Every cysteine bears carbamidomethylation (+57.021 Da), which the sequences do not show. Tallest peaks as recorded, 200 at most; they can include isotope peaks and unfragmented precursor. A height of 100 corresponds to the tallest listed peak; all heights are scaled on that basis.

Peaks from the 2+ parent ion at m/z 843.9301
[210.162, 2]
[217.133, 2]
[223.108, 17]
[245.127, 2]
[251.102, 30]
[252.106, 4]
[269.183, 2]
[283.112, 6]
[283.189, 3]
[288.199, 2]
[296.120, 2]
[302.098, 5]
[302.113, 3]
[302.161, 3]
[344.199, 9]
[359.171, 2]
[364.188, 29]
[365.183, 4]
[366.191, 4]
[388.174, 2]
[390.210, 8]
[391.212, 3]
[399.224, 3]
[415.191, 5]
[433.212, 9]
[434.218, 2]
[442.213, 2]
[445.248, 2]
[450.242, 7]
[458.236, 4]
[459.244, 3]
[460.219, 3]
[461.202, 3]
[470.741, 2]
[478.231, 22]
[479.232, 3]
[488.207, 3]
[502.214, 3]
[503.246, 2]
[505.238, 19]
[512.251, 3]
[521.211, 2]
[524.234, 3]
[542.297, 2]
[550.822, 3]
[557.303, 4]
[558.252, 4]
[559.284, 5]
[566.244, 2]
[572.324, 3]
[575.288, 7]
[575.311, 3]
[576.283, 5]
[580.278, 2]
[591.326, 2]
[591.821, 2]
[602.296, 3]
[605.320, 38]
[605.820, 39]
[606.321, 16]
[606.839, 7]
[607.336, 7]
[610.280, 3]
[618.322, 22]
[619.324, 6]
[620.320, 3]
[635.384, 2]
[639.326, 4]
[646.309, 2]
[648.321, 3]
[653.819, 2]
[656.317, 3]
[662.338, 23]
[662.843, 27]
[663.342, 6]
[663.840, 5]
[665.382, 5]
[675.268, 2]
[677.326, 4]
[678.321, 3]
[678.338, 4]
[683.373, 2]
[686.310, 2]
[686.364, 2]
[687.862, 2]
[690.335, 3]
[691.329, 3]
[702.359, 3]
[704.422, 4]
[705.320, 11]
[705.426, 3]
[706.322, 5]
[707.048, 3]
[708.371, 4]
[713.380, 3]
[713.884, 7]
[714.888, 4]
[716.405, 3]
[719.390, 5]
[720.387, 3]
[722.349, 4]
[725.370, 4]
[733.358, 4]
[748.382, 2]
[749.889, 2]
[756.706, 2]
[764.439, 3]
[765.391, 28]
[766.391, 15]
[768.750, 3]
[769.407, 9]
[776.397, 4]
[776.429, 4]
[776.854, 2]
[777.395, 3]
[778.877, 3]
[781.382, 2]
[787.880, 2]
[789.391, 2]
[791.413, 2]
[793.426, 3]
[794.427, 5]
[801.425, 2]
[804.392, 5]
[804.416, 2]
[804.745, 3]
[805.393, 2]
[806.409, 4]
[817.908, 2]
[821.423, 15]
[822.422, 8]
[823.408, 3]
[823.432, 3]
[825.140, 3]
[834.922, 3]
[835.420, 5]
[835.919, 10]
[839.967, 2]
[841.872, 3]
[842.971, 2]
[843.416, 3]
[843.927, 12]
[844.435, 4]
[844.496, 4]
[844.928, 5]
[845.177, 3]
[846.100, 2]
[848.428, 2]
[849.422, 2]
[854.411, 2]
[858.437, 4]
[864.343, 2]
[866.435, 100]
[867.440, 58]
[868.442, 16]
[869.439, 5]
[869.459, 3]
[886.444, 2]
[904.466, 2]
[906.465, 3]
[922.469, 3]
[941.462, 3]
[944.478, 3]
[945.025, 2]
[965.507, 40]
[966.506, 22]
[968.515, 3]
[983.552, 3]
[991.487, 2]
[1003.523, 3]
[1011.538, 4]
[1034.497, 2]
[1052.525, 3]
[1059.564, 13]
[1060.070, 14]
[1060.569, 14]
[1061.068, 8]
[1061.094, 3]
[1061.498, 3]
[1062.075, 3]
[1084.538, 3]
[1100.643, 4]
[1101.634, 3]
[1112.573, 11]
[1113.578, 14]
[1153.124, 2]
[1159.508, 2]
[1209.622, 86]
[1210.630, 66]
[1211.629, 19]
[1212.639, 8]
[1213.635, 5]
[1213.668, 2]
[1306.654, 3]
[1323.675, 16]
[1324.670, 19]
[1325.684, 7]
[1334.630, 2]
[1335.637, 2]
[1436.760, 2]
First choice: SYINPFVTFLDNTR - very strong
Modified residues: none; Molecular formula: C78H115N19O23; Precursor mass error: +2.6 ppm; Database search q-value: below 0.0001; Precursor neutral mass: 1685.846 Da; Residues whose order the peaks leave open: S1-Y2, N12-R14
Identified fragments: 217.13 is internal PF-CO; 223.11 is a2; 245.13 is internal PF; 251.10 is b2; 252.11 is b2 iso1; 344.20 is internal PFV; 359.17 is internal NPF; 364.19 is b3; 390.21 is y3; 391.21 is y3 iso1; 445.25 is internal PFVT; 460.22 is b4-H2O; 461.20 is b4-NH3; 478.23 is b4; 479.23 is b4 iso1; 488.21 is y4-NH3; 505.24 is y4; 558.25 is b5-NH3; 575.29 is b5; 605.32 is y10 2+; 605.82 is y10 2+ iso1; 606.32 is y10 2+ iso2; 618.32 is y5; 619.32 is y5 iso1; 653.82 is y11-NH3 2+; 662.34 is y11 2+; 662.84 is y11 2+ iso1; 663.34 is y11 2+ iso2; 663.84 is y11 2+ iso3; 705.32 is b6-NH3; 706.32 is b6-NH3 iso1; 722.35 is b6; 765.39 is y6; 766.39 is y6 iso1; 791.41 is y13-H2O 2+; 793.43 is a7; 804.39 is b7-NH3; 805.39 is b7-NH3 iso1; 821.42 is b7; 822.42 is b7 iso1; 823.43 is b7 iso2; 834.92 is prec-H2O 2+; 835.42 is prec-NH3 2+; 835.92 is prec-NH3 2+ iso1; 843.93 is prec 2+; 844.44 is prec 2+ iso1; 848.43 is y7-H2O; 849.42 is y7-NH3; 866.44 is y7; 867.44 is y7 iso1; 868.44 is y7 iso2; 869.44 is y7 iso3; 904.47 is b8-H2O; 922.47 is b8; 965.51 is y8; 966.51 is y8 iso1; 1052.53 is b9-NH3; 1112.57 is y9; 1113.58 is y9 iso1; 1209.62 is y10; 1210.63 is y10 iso1; 1211.63 is y10 iso2; 1212.64 is y10 iso3; 1306.65 is y11-NH3; 1323.68 is y11; 1324.67 is y11 iso1; 1325.68 is y11 iso2; 1436.76 is y12

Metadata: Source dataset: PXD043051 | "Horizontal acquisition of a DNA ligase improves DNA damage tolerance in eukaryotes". The sample was obtained from Adineta vaga. Sample conditions: material: whole animal soluble protein extract. The digesting enzyme was trypsin. Mass spectrometer used: timsTOF Pro.